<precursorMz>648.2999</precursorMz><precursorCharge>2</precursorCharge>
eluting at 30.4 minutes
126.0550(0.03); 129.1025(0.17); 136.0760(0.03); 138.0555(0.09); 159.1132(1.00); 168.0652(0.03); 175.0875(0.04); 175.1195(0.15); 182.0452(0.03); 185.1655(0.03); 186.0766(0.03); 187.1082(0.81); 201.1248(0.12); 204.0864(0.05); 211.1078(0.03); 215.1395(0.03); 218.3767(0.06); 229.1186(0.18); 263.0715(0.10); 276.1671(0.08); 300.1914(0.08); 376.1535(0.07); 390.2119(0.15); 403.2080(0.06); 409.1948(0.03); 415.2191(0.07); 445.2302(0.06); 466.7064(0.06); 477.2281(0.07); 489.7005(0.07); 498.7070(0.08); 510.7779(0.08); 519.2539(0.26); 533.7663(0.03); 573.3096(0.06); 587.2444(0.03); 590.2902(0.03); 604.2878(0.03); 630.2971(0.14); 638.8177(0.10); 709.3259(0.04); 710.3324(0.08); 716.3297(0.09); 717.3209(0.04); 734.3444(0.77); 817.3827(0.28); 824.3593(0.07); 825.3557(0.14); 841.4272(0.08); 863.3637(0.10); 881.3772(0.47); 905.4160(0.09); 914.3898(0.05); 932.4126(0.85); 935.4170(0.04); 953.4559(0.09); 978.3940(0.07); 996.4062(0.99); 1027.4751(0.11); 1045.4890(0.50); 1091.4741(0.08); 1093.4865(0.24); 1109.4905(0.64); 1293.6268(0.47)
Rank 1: SVIDM(ox)SQENTR
Estimated confidence: 99%
Modifications: oxidation on M5 | Calculated monoisotopic mass: 1294.5823 Da | Precursor error: +2.2 ppm | Matched intensity: 74% | Bonds covered: 8 of 10 | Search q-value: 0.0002 | Protein match: Synaptotagmin-like protein 2 (SYTL2, Q9HCH5) | Protein's organism: Homo sapiens | Stretches of unproven order: S1-V2, S6-Q7
Fragment ions:
  159.11 a2
  996.41 y8
  932.41 y8-CH4SO
  187.11 b2
  734.34 y6
  1109.49 y9
  1045.49 y9-CH4SO
  881.38 y7
  817.38 y7-CH4SO
  519.25 y4
  229.12 internal ID
  390.21 y3
  175.12 y1
  201.12 internal ID-CO
  863.36 y7-H2O
  263.07 internal DM(ox)
  716.33 y6-H2O
  498.71 y8²⁺
  300.19 b3
  276.17 y2
  1091.47 y9-H2O
  415.22 b4
  489.70 y8-H2O²⁺
  376.15 internal IDM(ox)
  978.39 y8-H2O
  466.71 y8-CH4SO²⁺
  717.32 y6-NH3

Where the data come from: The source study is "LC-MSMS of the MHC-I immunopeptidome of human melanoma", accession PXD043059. The analysed material came from Homo sapiens. Recorded for this sample: extract: MHC class I immunoprecipitated peptides. Proteolytic digestion was not part of the sample preparation. Instrument used: orbitrap.